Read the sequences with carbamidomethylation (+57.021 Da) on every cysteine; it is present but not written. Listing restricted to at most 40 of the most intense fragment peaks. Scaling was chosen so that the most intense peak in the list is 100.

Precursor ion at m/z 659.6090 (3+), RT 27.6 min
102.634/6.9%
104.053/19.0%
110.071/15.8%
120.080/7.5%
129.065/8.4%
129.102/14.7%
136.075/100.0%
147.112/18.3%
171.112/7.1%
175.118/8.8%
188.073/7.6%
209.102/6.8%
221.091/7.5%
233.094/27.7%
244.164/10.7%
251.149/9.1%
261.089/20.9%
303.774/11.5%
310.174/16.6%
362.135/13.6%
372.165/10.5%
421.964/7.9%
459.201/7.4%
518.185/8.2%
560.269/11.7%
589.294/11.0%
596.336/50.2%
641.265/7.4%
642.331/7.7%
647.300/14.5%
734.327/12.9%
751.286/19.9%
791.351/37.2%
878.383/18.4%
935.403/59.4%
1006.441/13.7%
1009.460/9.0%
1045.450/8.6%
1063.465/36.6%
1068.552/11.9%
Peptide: METSSTNYGAGSGSSSYYK
Certainty: firm, 99%
Alternative assignments: none found
Elemental formula: C82H121N21O34S
Matched intensity: 70%
Backbone bonds with an ion: 13 of 18
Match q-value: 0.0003
Peak identities: y1 147.112 | y2 310.174 | y4 560.269 | y5 647.300 | y6 734.327 | y7 791.351 | y8 878.383 | y9 935.403 | y10 1006.441 | y11 1063.465 | b2 261.089 | b3 362.135 | b7 751.286 | y1-H2O 129.102 | y9-H2O++ 459.201 | y11-H2O 1045.450 | b5-H2O 518.185 | a2 233.094 | internal GA 129.065 | internal YG 221.091 | imm. M 104.053 | imm. Y 136.075

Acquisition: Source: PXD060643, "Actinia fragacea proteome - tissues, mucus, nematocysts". Species sampled: Actinia fragacea. Recorded for this sample: extract: SDT buffer protein extract, trypsin digest. The proteins were cleaved with trypsin. The measurements were made on Q Exactive HF.